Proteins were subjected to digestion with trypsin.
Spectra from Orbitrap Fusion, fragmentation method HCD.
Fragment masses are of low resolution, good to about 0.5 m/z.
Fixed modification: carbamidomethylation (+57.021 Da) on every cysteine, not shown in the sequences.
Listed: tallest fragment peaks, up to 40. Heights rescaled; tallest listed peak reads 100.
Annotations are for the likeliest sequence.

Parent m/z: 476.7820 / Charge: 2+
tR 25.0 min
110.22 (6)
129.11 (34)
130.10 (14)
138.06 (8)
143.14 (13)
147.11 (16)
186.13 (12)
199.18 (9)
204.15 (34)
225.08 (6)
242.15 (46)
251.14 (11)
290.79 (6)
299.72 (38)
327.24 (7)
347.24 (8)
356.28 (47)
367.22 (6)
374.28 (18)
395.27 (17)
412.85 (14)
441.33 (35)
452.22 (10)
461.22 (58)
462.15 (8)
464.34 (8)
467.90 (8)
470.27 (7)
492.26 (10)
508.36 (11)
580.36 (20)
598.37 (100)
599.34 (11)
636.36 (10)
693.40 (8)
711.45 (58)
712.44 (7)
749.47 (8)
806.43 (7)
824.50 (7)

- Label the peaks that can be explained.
  147.11: y1 +K
204.15: y2 +G
374.28: y4 +GI
461.22: y5 +S
598.37: y6 +H
299.72: y6^2
711.45: y7 +I
824.50: y8 +I
412.85: y8^2
441.33: y9^2 +G
129.11: b2 +AG
242.15: b3 +I
492.26: b5 +IH
636.36: b7 +SG
749.47: b8 +I
806.43: b9 +G
186.13: y2-H2O
580.36: y6-H2O
693.40: y7-H2O
347.24: y7-H2O^2
225.08: b3-NH3
327.24: a4
464.34: a5
356.28: y4-H2O or y7^2
467.90: p-H2O^2
110.22: immonium H
462.15: y5 13C
599.34: y6 13C
712.44: y7 13C

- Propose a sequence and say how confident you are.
  AGIIHSGIGK, 99%

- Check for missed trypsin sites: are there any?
  None present.

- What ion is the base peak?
  What appears at m/z 598.37 is y6, namely the last 6 residues (HSGIGK), charge 1+.

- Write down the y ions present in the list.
  y1, y2, y4, y5, y6, y7, y8 and y9.